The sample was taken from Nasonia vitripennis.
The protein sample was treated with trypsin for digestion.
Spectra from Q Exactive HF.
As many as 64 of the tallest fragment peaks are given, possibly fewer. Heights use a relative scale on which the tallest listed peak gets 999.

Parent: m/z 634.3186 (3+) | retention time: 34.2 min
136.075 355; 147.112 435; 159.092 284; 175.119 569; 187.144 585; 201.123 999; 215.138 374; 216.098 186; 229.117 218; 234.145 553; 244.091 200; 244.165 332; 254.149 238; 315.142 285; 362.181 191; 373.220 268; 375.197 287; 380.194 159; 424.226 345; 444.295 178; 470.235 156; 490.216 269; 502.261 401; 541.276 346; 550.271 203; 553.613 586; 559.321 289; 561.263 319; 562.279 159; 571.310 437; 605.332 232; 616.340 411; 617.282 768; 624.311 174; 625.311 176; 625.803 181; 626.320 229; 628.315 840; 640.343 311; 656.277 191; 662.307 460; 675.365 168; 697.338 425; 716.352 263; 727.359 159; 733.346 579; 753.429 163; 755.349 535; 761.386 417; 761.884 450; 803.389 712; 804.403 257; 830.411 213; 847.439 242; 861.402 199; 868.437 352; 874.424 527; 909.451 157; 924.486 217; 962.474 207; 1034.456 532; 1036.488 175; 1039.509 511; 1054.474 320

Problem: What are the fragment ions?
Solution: y1 175.119 | a2 215.138 | b3-H2O 362.181 | b3 380.194 | y7^2 424.226 | y4 444.295 | y9^2 550.271 | y13^3 553.613 | y5 559.321 | precursor-H2O^3 628.315 | y11^2 697.338 | y12^2 761.386 | y12^2 M+1 761.884 | y7-NH3 830.411 | y7 847.439 | y8 962.474

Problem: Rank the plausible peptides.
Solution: ELHKFFHDC(cam)KDVLGR - 0.99